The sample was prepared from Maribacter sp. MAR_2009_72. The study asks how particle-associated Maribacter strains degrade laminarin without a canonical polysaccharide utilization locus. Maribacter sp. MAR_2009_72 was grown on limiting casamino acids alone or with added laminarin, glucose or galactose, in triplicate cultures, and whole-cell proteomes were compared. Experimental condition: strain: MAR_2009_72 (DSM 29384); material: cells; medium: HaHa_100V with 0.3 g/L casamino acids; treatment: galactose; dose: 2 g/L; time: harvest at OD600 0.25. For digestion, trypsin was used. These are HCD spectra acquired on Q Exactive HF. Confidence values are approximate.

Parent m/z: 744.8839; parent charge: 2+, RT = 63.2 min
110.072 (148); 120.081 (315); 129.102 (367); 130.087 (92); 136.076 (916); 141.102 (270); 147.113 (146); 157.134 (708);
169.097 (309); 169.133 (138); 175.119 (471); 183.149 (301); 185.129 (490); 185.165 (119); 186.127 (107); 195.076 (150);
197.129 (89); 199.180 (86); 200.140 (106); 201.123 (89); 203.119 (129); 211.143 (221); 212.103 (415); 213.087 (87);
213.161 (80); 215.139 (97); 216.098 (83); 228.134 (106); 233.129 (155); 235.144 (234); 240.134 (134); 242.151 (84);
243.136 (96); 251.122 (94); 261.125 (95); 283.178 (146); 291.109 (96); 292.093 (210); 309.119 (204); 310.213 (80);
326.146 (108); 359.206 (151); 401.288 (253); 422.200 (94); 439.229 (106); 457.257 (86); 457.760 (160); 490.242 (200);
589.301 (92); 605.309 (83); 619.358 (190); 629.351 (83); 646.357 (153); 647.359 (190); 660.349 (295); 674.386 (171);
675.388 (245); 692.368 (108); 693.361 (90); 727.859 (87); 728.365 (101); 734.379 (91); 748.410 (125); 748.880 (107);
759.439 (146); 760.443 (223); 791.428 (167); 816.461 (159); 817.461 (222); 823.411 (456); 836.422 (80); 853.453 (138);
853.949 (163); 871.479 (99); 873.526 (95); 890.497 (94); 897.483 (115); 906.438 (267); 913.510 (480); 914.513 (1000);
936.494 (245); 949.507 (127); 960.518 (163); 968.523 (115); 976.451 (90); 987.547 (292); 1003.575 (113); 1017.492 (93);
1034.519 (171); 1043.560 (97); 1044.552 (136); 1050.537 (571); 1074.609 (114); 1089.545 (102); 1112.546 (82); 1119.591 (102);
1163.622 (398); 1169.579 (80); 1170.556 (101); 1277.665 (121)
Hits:
1) NPNLNLYAVWER (confident, 99%)
Modified residues: none; Backbone bonds with an ion: 8 of 11; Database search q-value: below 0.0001; Neutral mass: 1487.753 Da
Fragment ions:
ion	m/z
y1	175.119
y3	490.242
y5	660.349
y6	823.411
y7	936.494
y8	1050.537
y9	1163.622
y10	1277.665
b2	212.103
b3	326.146
b4	439.229
b2-NH3	195.076
b3-NH3	309.119
b4-NH3	422.200
Imm-Y	136.076
Another precursor seems to contribute: ALGINPYPAALYPVNATSASIK/3 at m/z 744.41, with y1 147.113, b2 185.129, b3 242.151, y8 791.428, y9 890.497, b9 897.483, b10 968.523, y10 987.547